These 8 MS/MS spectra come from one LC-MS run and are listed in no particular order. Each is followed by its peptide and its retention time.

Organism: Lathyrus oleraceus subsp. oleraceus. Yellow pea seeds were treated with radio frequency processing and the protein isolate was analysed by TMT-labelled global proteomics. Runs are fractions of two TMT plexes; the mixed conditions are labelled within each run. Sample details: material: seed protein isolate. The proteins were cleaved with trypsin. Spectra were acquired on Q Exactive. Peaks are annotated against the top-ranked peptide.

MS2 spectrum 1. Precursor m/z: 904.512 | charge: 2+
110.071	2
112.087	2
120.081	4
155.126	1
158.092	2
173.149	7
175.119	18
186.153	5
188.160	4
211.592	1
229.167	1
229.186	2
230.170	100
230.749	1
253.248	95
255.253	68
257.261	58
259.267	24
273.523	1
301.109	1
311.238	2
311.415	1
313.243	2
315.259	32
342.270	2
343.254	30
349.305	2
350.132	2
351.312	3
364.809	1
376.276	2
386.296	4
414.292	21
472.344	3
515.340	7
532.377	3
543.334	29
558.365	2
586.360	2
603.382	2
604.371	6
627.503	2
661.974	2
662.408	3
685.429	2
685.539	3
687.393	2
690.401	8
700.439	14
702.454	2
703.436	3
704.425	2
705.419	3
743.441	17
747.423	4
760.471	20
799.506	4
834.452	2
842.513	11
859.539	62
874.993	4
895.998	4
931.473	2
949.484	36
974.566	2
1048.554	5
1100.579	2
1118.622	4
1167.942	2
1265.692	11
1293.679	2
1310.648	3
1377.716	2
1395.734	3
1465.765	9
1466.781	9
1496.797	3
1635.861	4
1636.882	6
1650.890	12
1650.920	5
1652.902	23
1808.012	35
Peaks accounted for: 175.119 -> y1 +R, 532.377 -> y2 +K[TMT6plex], 760.471 -> y4 +PM, 859.539 -> y5 +V, 974.566 -> y6 +D, 1118.622 -> y8 +GS, 1265.692 -> y9 +F, 1465.765 -> y11 +AE, 343.254 -> b1 +[TMT6plex]-I, 414.292 -> b2 +A, 543.334 -> b3 +E, 690.401 -> b4 +F, 747.423 -> b5 +G, 834.452 -> b6 +S, 949.484 -> b7 +D, 1048.554 -> b8 +V, 158.092 -> y1-NH3, 743.441 -> y4-NH3, 842.513 -> y5-NH3, 1377.716 -> y10-NH3, 931.473 -> b7-H2O, 315.259 -> a1, 386.296 -> a2, 515.340 -> a3, 662.408 -> a4, 895.998 -> p-NH3++, 1808.012 -> p, 586.360 -> int. PMK[TMT6plex], 685.429 -> int. VPMK[TMT6plex], 112.087 -> imm R-NH3, 120.081 -> imm F, 230.170 -> intact tag
Best candidate: [TMT6plex]-IAEFGSDVPMK[TMT6plex]R
Confidence in the match: firm
Elution time: 51.3 minutes

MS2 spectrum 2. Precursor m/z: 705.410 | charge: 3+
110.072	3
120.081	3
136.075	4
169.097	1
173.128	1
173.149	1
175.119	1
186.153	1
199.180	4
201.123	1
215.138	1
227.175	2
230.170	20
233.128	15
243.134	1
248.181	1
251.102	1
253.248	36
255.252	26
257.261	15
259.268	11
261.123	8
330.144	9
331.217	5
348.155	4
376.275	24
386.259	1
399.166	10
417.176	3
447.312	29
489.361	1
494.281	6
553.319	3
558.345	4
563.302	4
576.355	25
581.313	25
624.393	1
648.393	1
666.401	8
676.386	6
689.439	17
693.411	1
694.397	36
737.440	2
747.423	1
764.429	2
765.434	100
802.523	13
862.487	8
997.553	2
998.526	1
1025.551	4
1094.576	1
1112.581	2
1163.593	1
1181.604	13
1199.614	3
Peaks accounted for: 376.275 -> y1 +K[TMT6plex], 447.312 -> y2 +A, 576.355 -> y3 +E, 689.439 -> y4 +L, 802.523 -> y5 +L, 331.217 -> b1 +[TMT6plex]-T, 494.281 -> b2 +Y, 581.313 -> b3 +S, 694.397 -> b4 +I, 765.434 -> b5 +A, 862.487 -> b6 +P, 1025.551 -> b7 +Y, 1112.581 -> b8 +S, 1199.614 -> b9 +S, 558.345 -> y3-H2O, 563.302 -> b3-H2O, 676.386 -> b4-H2O, 747.423 -> b5-H2O, 1094.576 -> b8-H2O, 1181.604 -> b9-H2O, 553.319 -> a3, 666.401 -> a4, 737.440 -> a5, 997.553 -> a7, 169.097 -> int. AP, 173.128 -> int. SI-CO, 199.180 -> int. IL-CO, 201.123 -> int. SI, 215.138 -> int. LE-CO, 227.175 -> int. IL, 233.128 -> int. PY-CO, 243.134 -> int. LE, 251.102 -> int. YS, 261.123 -> int. PY, 330.144 -> int. PYS-H2O, 348.155 -> int. PYS, 136.075 -> imm Y, 230.170 -> intact tag
Best candidate: [TMT6plex]-TYSIAPYSSILLEAK[TMT6plex]
Confidence in the match: firm
Elution time: 76.2 minutes

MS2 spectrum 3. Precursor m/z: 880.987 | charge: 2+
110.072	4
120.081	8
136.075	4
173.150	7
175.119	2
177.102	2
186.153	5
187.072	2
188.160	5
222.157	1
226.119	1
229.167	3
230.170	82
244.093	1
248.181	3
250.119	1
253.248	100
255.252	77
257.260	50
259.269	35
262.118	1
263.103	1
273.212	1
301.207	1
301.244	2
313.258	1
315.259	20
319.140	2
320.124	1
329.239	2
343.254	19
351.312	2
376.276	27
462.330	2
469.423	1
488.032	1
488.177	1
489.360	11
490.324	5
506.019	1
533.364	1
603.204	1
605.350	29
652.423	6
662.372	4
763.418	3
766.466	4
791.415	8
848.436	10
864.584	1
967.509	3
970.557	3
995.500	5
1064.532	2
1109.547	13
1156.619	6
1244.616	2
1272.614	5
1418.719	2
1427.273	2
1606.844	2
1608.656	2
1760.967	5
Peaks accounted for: 376.276 -> y1 +K[TMT6plex], 489.360 -> y2 +I, 652.423 -> y3 +Y, 766.466 -> y4 +N, 970.557 -> y6 +GF, 1156.619 -> y8 +GE, 1418.719 -> y10 +FD, 343.254 -> b1 +[TMT6plex]-I, 490.324 -> b2 +F, 605.350 -> b3 +D, 662.372 -> b4 +G, 791.415 -> b5 +E, 848.436 -> b6 +G, 995.500 -> b7 +F, 1109.547 -> b8 +N, 1272.614 -> b9 +Y, 315.259 -> a1, 462.330 -> a2, 763.418 -> a5, 967.509 -> a7, 1244.616 -> a9, 1760.967 -> p, 244.093 -> int. GEG, 319.140 -> int. GFN, 320.124 -> int. FDG, 120.081 -> imm F, 136.075 -> imm Y, 230.170 -> intact tag
Best candidate: [TMT6plex]-IFDGEGFNYIK[TMT6plex]
Confidence in the match: firm
Elution time: 70.5 minutes

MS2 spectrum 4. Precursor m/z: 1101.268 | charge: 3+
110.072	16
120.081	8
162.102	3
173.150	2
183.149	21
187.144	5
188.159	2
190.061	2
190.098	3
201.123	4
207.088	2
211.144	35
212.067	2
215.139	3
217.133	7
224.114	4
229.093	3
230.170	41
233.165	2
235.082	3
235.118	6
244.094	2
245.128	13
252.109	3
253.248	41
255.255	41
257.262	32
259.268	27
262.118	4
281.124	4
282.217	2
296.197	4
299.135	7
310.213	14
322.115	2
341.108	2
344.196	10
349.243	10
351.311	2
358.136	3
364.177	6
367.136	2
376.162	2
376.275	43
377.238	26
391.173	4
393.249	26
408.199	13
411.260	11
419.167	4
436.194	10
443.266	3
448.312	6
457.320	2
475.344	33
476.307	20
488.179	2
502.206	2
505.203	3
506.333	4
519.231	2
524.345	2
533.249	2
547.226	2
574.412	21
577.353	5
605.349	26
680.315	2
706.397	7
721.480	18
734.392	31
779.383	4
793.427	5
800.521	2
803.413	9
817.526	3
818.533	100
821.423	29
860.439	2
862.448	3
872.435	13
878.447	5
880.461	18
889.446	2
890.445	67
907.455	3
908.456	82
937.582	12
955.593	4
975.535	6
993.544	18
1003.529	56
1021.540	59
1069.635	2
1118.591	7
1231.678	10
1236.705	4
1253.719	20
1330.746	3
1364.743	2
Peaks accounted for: 376.275 -> y1 +K[TMT6plex], 475.344 -> y2 +V, 574.412 -> y3 +V, 721.480 -> y4 +F, 818.533 -> y5 +P, 955.593 -> y6 +H, 1069.635 -> y7 +N, 1253.719 -> y9 +PS, 377.238 -> b1 +[TMT6plex]-F, 476.307 -> b2 +V, 605.349 -> b3 +E, 734.392 -> b4 +E, 821.423 -> b5 +S, 908.456 -> b6 +S, 1021.540 -> b7 +I, 1118.591 -> b8 +P, 1231.678 -> b9 +L, 1330.746 -> b10 +V, 1364.743 -> y10-H2O, 803.413 -> b5-H2O, 890.445 -> b6-H2O, 1003.529 -> b7-H2O, 349.243 -> a1, 448.312 -> a2, 577.353 -> a3, 706.397 -> a4, 793.427 -> a5, 880.461 -> a6, 993.544 -> a7, 183.149 -> int. IP-CO, 187.144 -> int. TI-CO, 201.123 -> int. SI, 211.144 -> int. IP, 215.139 -> int. TI, 217.133 -> int. PF-CO, 224.114 -> int. NH-CO, 229.093 -> int. NN, 235.118 -> int. HP, 244.094 -> int. NE, 245.128 -> int. PF, 252.109 -> int. NH, 262.118 -> int. FN, 281.124 -> int. PSN-H2O, 299.135 -> int. PSN, 310.213 -> int. PLV, 344.196 -> int. PFV, 358.136 -> int. NNE, 376.162 -> int. FNN, 411.260 -> int. SIPL, 436.194 -> int. PSNH, 443.266 -> int. PFVV, 505.203 -> int. FNNE, 524.345 -> int. PLVTI, 533.249 -> int. PSNHP, 680.315 -> int. PSNHPF, 110.072 -> imm H, 120.081 -> imm F, 230.170 -> intact tag
Best candidate: [TMT6plex]-FVEESSIPLVTIFNNEPSNHPFVVK[TMT6plex]
Confidence in the match: firm
Elution time: 84.7 minutes

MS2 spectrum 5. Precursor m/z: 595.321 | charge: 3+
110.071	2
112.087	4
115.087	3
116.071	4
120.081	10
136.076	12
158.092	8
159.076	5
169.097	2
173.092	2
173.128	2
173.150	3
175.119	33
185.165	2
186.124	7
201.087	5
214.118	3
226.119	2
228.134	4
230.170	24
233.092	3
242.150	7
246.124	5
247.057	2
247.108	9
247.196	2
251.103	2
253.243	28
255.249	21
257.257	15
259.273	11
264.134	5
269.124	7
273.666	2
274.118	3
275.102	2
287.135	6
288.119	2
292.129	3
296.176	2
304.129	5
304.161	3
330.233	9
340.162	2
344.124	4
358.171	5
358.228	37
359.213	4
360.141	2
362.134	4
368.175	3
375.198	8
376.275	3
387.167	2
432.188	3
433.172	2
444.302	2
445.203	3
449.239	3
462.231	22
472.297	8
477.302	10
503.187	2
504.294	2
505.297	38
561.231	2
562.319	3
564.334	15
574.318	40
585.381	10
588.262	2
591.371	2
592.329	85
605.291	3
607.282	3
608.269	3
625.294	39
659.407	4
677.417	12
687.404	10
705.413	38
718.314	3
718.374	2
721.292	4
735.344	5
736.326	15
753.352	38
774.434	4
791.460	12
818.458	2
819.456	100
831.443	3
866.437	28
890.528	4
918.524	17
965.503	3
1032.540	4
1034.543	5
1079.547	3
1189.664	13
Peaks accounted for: 175.119 -> y1 +R, 304.161 -> y2 +E, 375.198 -> y3 +A, 462.231 -> y4 +S, 625.294 -> y5 +Y, 753.352 -> y6 +Q, 866.437 -> y7 +L, 965.503 -> y8 +V, 1079.547 -> y9 +N, 358.228 -> b1 +[TMT6plex]-Q, 505.297 -> b2 +F, 592.329 -> b3 +S, 705.413 -> b4 +I, 819.456 -> b5 +N, 918.524 -> b6 +V, 158.092 -> y1-NH3, 287.135 -> y2-NH3, 358.171 -> y3-NH3, 445.203 -> y4-NH3, 607.282 -> y5-H2O, 608.269 -> y5-NH3, 735.344 -> y6-H2O, 736.326 -> y6-NH3, 368.175 -> y6-H2O++, 574.318 -> b3-H2O, 687.404 -> b4-H2O, 330.233 -> a1, 477.302 -> a2, 564.334 -> a3, 677.417 -> a4, 791.460 -> a5, 890.528 -> a6, 159.076 -> int. SA, 173.092 -> int. AE-CO, 186.124 -> int. NV-CO, 201.087 -> int. AE, 214.118 -> int. NV, 228.134 -> int. IN, 233.092 -> int. YS-H2O, 242.150 -> int. LQ, 251.103 -> int. YS, 264.134 -> int. QY-CO, 288.119 -> int. SAE, 292.129 -> int. QY, 112.087 -> imm R-NH3, 120.081 -> imm F, 136.076 -> imm Y, 230.170 -> intact tag
Best candidate: [TMT6plex]-QFSINVLQYSAER
Confidence in the match: firm
Elution time: 64.2 minutes

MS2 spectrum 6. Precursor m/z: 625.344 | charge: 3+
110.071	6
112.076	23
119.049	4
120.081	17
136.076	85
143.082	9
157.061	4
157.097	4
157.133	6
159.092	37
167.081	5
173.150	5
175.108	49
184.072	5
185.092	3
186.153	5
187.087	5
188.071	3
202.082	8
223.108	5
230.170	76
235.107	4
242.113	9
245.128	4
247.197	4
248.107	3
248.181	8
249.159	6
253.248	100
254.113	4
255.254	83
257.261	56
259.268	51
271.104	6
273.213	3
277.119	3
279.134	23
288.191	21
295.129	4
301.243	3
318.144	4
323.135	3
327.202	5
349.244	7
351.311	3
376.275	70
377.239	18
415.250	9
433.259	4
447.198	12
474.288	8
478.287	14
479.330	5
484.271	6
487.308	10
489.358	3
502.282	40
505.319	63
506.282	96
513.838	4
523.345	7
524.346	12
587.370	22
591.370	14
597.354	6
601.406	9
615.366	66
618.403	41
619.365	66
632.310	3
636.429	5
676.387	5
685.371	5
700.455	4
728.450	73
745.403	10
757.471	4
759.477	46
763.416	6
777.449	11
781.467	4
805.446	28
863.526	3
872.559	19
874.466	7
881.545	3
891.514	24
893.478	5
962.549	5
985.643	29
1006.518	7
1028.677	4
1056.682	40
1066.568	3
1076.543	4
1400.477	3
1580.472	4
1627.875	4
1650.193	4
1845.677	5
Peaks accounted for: 376.275 -> y1 +K[TMT6plex], 505.319 -> y2 +E, 618.403 -> y3 +L, 781.467 -> y4 +Y, 377.239 -> b1 +[TMT6plex]-F, 506.282 -> b2 +E, 619.365 -> b3 +I, 805.446 -> b4 +W, 1006.518 -> b6 +SN, 487.308 -> y2-H2O, 874.466 -> b5-H2O, 349.244 -> a1, 478.287 -> a2, 591.370 -> a3, 777.449 -> a4, 120.081 -> imm F, 136.076 -> imm Y, 159.092 -> imm W, 230.170 -> intact tag
Best candidate: [TMT6plex]-FEIWSNSYLEK[TMT6plex]
Confidence in the match: firm
Elution time: 72.8 minutes

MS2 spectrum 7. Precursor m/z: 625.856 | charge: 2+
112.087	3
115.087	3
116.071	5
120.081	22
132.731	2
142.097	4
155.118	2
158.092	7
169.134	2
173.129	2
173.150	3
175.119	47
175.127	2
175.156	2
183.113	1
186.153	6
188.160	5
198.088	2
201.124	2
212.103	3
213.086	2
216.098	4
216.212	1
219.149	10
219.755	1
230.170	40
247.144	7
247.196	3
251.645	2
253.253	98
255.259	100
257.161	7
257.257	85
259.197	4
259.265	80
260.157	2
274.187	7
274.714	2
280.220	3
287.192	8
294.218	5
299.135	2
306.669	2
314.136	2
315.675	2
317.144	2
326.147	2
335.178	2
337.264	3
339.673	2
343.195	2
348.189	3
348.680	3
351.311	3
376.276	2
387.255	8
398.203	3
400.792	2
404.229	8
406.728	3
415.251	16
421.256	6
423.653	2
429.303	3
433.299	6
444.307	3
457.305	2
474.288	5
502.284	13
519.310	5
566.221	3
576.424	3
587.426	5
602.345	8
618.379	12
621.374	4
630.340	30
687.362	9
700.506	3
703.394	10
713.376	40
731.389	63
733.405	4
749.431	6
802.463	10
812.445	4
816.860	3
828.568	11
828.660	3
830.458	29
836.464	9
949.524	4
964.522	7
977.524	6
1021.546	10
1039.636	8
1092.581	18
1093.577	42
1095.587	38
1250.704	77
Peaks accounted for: 175.119 -> y1 +R, 274.187 -> y2 +V, 421.256 -> y3 +F, 621.374 -> y5 +TV, 749.431 -> y6 +Q, 836.464 -> y7 +S, 964.522 -> y8 +Q, 287.192 -> b1 +[TMT6plex]-G, 415.251 -> b2 +Q, 502.284 -> b3 +S, 630.340 -> b4 +Q, 731.389 -> b5 +T, 830.458 -> b6 +V, 977.524 -> b7 +F, 158.092 -> y1-NH3, 257.161 -> y2-NH3, 404.229 -> y3-NH3, 713.376 -> b5-H2O, 812.445 -> b6-H2O, 259.197 -> a1, 387.255 -> a2, 474.288 -> a3, 602.345 -> a4, 703.394 -> a5, 802.463 -> a6, 1250.704 -> p, 299.135 -> int. SQT-H2O, 317.144 -> int. SQT, 112.087 -> imm R-NH3, 120.081 -> imm F, 230.170 -> intact tag
Best candidate: [TMT6plex]-GQSQTVFVR
Confidence in the match: firm
Elution time: 32.3 minutes

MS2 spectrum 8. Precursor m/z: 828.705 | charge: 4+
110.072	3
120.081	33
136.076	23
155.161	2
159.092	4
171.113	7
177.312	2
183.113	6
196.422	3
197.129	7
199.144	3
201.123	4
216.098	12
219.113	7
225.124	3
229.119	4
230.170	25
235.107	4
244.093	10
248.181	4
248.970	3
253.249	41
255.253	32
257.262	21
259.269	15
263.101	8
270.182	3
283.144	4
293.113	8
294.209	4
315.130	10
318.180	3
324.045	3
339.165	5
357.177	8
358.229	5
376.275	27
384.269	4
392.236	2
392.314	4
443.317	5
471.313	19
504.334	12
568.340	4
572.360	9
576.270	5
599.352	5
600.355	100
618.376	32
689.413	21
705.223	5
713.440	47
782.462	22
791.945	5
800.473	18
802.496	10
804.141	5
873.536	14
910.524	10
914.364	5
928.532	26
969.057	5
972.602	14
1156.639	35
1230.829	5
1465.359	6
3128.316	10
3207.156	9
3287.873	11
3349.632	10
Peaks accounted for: 376.275 -> y1 +K[TMT6plex], 504.334 -> y2 +Q, 618.376 -> y3 +N, 689.413 -> y4 +A, 802.496 -> y5 +L, 873.536 -> y6 +A, 972.602 -> y7 +V, 358.229 -> b2 +[TMT6plex]-AG, 471.313 -> b3 +L, 600.355 -> b4 +E, 713.440 -> b5 +I, 800.473 -> b6 +S, 928.532 -> b7 +Q, 1156.639 -> b9 +ID, 782.462 -> b6-H2O, 910.524 -> b7-H2O, 443.317 -> a3, 572.360 -> a4, 171.113 -> int. GL, 183.113 -> int. IS-H2O, 199.144 -> int. VV, 201.123 -> int. IS, 216.098 -> int. SQ, 219.113 -> int. AF, 229.119 -> int. ID, 235.107 -> int. DF-CO, 244.093 -> int. NE, 263.101 -> int. DF, 270.182 -> int. AVV, 293.113 -> int. YE, 315.130 -> int. NEA, 318.180 -> int. FAV, 357.177 -> int. QID, 120.081 -> imm F, 136.076 -> imm Y, 230.170 -> intact tag
Best candidate: [TMT6plex]-AGLEISQIDFYEINEAFAVVALANQK[TMT6plex]
Confidence in the match: firm
Elution time: 106.1 minutes